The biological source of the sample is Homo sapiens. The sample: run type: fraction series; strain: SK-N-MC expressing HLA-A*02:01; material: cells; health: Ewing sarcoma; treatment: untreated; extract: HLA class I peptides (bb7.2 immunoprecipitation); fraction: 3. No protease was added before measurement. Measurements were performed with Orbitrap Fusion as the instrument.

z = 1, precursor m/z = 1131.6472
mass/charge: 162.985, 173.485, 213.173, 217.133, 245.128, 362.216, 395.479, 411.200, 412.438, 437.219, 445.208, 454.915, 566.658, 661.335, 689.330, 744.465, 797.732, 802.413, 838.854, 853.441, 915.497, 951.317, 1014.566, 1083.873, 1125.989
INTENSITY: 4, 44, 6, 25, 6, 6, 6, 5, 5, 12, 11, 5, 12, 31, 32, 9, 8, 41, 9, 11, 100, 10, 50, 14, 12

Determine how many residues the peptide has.
Number of residues: 10.

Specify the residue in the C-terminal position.
V, that is, valine.

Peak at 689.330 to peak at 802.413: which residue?
Gap of 113.083 observed, consistent with residue mass 113.084 for leucine or isoleucine (L/I).

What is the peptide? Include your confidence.
- (-17.03)-QLYGPFLLVV | 0.85
- (-17.03)-QLYGPFLIVV | 0.15
Mass alone cannot separate the I and L versions.

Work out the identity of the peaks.
m/z 217.133: internal PF-CO
m/z 245.128: internal PF
m/z 445.208: b4
m/z 661.335: a6
m/z 689.330: b6
m/z 744.465: y7
m/z 802.413: b7
m/z 915.497: b8
m/z 1014.566: b9

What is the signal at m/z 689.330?
m/z 689.330 is labelled b6, which refers to the first 6 residues (QLYGPF), charge 1+.